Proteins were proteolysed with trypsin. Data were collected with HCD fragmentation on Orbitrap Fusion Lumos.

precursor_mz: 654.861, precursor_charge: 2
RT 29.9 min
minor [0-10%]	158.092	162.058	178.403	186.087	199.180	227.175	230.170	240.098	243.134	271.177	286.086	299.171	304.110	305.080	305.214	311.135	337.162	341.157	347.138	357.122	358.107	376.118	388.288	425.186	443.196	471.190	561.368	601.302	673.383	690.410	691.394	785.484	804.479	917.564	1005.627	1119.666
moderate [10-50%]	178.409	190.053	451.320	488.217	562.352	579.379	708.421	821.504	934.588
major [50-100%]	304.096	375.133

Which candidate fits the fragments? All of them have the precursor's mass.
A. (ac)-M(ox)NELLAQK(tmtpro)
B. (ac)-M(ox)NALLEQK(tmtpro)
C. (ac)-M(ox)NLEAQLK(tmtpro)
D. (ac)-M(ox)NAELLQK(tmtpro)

Candidate B. The matched b and y ions number 6 for A, 12 for B, 5 for C and 8 for D.

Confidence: confident, 99%
Peaks accounted for:
* 451.32 = y(1)
* 579.38 = y(2)
* 708.42 = y(3)
* 821.50 = y(4)
* 934.59 = y(5)
* 1005.63 = y(6)
* 1119.67 = y(7)
* 190.05 = b(1)
* 304.10 = b(2)
* 375.13 = b(3)
* 488.22 = b(4)
* 601.30 = b(5)
* 561.37 = y(2)-H2O
* 562.35 = y(2)-NH3
* 690.41 = y(3)-H2O
* 691.39 = y(3)-NH3
* 804.48 = y(4)-NH3
* 917.56 = y(5)-NH3
* 240.10 = b(2)-CH4SO
* 286.09 = b(2)-H2O
* 311.14 = b(3)-CH4SO
* 357.12 = b(3)-H2O
* 358.11 = b(3)-NH3
* 471.19 = b(4)-NH3
* 162.06 = a(1)
* 347.14 = a(3)
* 158.09 = int NA-CO
* 186.09 = int NA
* 199.18 = int LL-CO
* 227.18 = int LL
* 243.13 = int LE
* 299.17 = int NAL
* 305.21 = intact tag